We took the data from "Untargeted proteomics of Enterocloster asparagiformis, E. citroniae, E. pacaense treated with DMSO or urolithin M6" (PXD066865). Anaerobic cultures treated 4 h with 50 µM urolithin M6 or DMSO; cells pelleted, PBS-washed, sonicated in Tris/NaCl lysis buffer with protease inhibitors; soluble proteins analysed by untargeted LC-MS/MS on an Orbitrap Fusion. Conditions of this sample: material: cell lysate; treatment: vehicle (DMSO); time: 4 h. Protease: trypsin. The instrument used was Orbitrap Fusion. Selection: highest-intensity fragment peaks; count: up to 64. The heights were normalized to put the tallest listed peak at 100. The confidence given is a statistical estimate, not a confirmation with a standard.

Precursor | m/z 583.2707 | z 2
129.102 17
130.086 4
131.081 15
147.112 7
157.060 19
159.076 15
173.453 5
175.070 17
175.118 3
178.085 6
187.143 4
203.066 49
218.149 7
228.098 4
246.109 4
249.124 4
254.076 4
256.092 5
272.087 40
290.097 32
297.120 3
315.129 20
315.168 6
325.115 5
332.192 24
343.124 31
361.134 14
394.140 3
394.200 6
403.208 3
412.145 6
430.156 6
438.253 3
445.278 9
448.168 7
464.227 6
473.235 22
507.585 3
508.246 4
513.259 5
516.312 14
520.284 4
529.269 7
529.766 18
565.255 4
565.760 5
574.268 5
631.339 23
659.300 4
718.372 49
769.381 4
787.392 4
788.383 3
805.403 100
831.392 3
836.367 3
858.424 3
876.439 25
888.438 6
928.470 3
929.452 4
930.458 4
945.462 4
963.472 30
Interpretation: SDSASSDAINAK - confident, 99%
Elemental formula: C45H76N14O22
Calculated monoisotopic mass: 1164.5259 Da
Matched intensity: 77%
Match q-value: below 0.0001
Organism: [Clostridium] asparagiforme
Observed mass: 1164.527 Da
Order not fixed by the main ion series: S1-D2
Fragment annotation: 147.112 y1, 218.149 y2, 332.192 y3, 445.278 y4, 516.312 y5, 631.339 y6, 718.372 y7, 805.403 y8, 403.208 y8++, 876.439 y9, 963.472 y10, 203.066 b2, 290.097 b3, 361.134 b4, 448.168 b5, 129.102 y1-H2O, 130.086 y1-NH3, 315.168 y3-NH3, 787.392 y8-H2O, 788.383 y8-NH3, 394.200 y8-H2O++, 858.424 y9-H2O, 945.462 y10-H2O, 473.235 y10-H2O++, 272.087 b3-H2O, 343.124 b4-H2O, 430.156 b5-H2O, 175.070 a2, 574.268 prec-H2O++, 131.081 internal SA-CO, 159.076 internal SA, 228.098 internal SAS-H2O, 246.109 internal SAS